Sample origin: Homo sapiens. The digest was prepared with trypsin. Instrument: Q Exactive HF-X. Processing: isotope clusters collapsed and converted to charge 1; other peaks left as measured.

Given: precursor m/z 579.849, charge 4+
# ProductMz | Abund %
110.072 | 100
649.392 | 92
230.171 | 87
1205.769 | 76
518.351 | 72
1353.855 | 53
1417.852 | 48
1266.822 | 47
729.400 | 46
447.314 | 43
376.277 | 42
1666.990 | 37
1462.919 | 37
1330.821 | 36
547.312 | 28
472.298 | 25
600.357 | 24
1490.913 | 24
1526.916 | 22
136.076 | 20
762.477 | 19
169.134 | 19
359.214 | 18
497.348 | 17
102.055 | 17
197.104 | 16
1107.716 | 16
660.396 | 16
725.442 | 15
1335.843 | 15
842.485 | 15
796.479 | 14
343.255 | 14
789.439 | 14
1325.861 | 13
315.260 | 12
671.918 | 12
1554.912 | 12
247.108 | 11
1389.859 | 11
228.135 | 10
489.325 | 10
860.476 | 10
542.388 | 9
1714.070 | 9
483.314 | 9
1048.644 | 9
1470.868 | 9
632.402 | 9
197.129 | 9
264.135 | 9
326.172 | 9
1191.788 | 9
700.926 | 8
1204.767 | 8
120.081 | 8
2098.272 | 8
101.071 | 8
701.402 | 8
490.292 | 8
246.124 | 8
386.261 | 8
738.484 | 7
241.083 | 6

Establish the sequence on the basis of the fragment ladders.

Neutral mass 2315.367 Da (precursor m/z 579.849, 4+).

Here is the y series, read from the C-terminus and starting from water plus a proton (19.018):
y1 376.277: +357.259 = K(+229.16)
y2 447.314: +71.037 = A
y3 518.351: +71.037 = A
y4 649.392: +131.041 = M
y5 762.477: +113.085 = L/I
Last y -> MH+ (whole peptide): 1553.90 = a gap, not read here

b fragments, read from the N-terminus, starting with one proton (1.007):
b1 343.255: +342.248 = L/I with the terminal +229.16
b2 490.292: +147.037 = M(+15.99)
b3 547.312: +57.020 = G
b4 660.396: +113.084 = L/I
b5 789.439: +129.043 = E
b6 860.476: +71.037 = A
b8 1330.821: +470.345 = possibly K(+229.16) + L/I
b9 1417.852: +87.031 = S
b10 1554.912: +137.060 = H

Together the steps give (tmt)-LM(ox)GLEA[470.345 Da]SHLMAAK(tmt), with each open stretch written as its mass. L is written for L/I.

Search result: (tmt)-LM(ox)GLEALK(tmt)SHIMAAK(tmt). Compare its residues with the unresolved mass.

470.345 Da is LK(tmt), whose residues add up to 470.342.
The peptide's calculated mass is 2315.368 Da.

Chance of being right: 99%
Ions assigned:
102.055 → Imm-E
110.072 → Imm-H
230.171 → intact tag
315.260 → a1
343.255 → b1
376.277 → y1
447.314 → y2
483.314 → b3-CH4SO
490.292 → b2
518.351 → y3
542.388 → internal ALK(tmt)
547.312 → b3
632.402 → a4
649.392 → y4
660.396 → b4
725.442 → b5-CH4SO
762.477 → y5
789.439 → b5
796.479 → b6-CH4SO
860.476 → b6
1266.822 → b8-CH4SO
1330.821 → b8
1353.855 → b9-CH4SO
1389.859 → a9
1417.852 → b9
1490.913 → b10-CH4SO
1526.916 → a10
1554.912 → b10